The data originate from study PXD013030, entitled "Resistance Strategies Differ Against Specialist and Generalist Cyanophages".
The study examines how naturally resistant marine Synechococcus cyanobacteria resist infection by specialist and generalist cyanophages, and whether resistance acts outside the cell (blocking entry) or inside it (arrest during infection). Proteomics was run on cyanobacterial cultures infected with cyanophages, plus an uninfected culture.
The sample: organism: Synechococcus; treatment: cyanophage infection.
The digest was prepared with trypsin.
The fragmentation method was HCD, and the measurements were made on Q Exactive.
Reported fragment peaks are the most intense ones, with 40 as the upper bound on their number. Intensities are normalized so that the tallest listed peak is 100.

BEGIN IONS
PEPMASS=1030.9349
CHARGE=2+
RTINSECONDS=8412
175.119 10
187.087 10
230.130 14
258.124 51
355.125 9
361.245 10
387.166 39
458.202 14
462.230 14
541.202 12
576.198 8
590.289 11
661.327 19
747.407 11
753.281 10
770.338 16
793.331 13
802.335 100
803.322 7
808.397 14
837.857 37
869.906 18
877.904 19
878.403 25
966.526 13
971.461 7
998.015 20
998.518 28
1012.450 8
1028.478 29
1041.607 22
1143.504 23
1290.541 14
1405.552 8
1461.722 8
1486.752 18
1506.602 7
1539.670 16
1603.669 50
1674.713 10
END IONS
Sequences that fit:
* AWEAPTDM(ox)N(deam)GYFAQTGER, probability 99%
Mods: oxidation on M8 and deamidation on N9; Elemental formula: C89H125N23O32S; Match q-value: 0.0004
Peak identities:
  175.119 y(1)
  230.130 a(2)
  258.124 b(2)
  387.166 b(3)
  458.202 b(4)
  462.230 y(4)
  576.198 internal-PTDM(ox)N(deam)
  590.289 y(5)
  661.327 y(6)
  770.338 y(14)-CH4SO++
  793.331 y(14)-H2O++
  802.335 y(14)++
  808.397 y(7)
  837.857 y(15)++
  971.461 y(8)
  1028.478 y(9)
  1143.504 y(10)
  1290.541 y(11)
  1405.552 y(12)
  1506.602 y(13)
  1539.670 y(14)-CH4SO
  1603.669 y(14)
  1674.713 y(15)